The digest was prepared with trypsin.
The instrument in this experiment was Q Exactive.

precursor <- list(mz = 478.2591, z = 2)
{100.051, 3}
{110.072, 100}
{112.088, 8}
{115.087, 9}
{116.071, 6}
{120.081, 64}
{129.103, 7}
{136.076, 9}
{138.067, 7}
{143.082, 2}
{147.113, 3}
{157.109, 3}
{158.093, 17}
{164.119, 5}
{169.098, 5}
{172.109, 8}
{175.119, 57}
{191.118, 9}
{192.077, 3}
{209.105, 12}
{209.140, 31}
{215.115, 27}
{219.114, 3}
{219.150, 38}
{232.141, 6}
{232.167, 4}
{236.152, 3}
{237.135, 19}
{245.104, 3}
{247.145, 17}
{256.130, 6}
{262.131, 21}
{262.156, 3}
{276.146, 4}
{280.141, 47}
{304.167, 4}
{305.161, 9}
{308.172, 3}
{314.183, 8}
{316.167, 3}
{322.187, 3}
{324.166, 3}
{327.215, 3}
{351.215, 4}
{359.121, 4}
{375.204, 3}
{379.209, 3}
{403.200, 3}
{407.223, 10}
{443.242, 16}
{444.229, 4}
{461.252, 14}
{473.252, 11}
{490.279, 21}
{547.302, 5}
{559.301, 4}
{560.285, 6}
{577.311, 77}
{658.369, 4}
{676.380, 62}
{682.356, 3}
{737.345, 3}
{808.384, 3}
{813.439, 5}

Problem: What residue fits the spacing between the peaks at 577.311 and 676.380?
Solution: Gap 99.069: valine (V), residue mass 99.068.

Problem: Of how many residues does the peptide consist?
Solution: It contains 9 residues.

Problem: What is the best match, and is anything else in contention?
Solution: AAHVSPAFR
Match confidence: 99%

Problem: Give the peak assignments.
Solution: immonium H = 110.072, y5 = 577.311, immonium F = 120.081, y6 = 676.380, y1 = 175.119, b3 = 280.141, int. HV-CO = 209.140, b3-H2O = 262.131, y4 = 490.279, int. HV = 237.135, y1-NH3 = 158.093, int. AH = 209.105, y4-NH3 = 473.252, y7(2+) = 407.223, int. AF-CO = 191.118, y2-NH3 = 305.161, a2 = 115.087, immonium R-NH3 = 112.088, y5-NH3 = 560.285, int. SPA = 256.130, int. PA = 169.098, y7 = 813.439, y5-H2O = 559.301, y6-H2O = 658.369, a4 = 351.215, int. AHV = 308.172, int. AF = 219.114, int. SPAF = 403.200, y1-H2O = 157.109, int. HVS = 324.166, b4 = 379.209, y2 = 322.187, int. PAF = 316.167, b2 = 143.082